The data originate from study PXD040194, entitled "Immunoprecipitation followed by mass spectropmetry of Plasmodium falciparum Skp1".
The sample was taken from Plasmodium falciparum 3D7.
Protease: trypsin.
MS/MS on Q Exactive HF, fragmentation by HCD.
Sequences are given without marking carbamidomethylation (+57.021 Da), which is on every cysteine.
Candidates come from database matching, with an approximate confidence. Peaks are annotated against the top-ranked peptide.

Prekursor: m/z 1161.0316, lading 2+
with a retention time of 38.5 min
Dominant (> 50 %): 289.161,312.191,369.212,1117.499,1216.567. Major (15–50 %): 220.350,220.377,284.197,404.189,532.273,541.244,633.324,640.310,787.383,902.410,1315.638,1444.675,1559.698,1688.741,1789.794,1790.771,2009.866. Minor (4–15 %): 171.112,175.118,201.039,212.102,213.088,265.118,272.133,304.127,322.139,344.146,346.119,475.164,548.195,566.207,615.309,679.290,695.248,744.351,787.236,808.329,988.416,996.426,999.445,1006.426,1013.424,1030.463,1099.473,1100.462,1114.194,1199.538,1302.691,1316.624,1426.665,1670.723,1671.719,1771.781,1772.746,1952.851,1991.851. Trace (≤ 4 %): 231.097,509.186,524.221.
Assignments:
175.118 → y1
289.161 → y2
404.189 → y3
541.244 → y4
640.310 → y5
787.383 → y6
902.410 → y7
1030.463 → y8
1117.499 → y9
1216.567 → y10
1315.638 → y11
1444.675 → y12
1559.698 → y13
1688.741 → y14
1789.794 → y15
1952.851 → y16
2009.866 → y17
312.191 → b3
369.212 → b4
532.273 → b5
633.324 → b6
1006.426 → b9
272.133 → y2-NH3
524.221 → y4-NH3
1013.424 → y8-NH3
1099.473 → y9-H2O
1100.462 → y9-NH3
1199.538 → y10-NH3
1426.665 → y12-H2O
1670.723 → y14-H2O
1671.719 → y14-NH3
1771.781 → y15-H2O
1772.746 → y15-NH3
1991.851 → y17-H2O
996.426 → y17-H2O²⁺
615.309 → b6-H2O
744.351 → b7-H2O
988.416 → b9-H2O
171.112 → a2
284.197 → a3
231.097 → TE internal
265.118 → YT internal
304.127 → GYT-H2O internal
322.139 → GYT internal
344.146 → DEV internal
475.164 → TEDE internal
509.186 → YTED internal
Best match: [Formyl]-GILGYTEDEVVSQDFVHDNR (prob. 0.85)
Elemental formula: C100H149N27O37 | Calculated monoisotopic mass: 2320.0608 Da | Error: -5.2 ppm | Share of listed intensity explained: 85% | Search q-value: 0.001 | Protein match: Glyceraldehyde-3-phosphate dehydrogenase (PF3D7_1462800, Q8IKK7) | Protein positions: 275-294 | Organism: Plasmodium falciparum | Order not fixed by the main ion series: G1-L3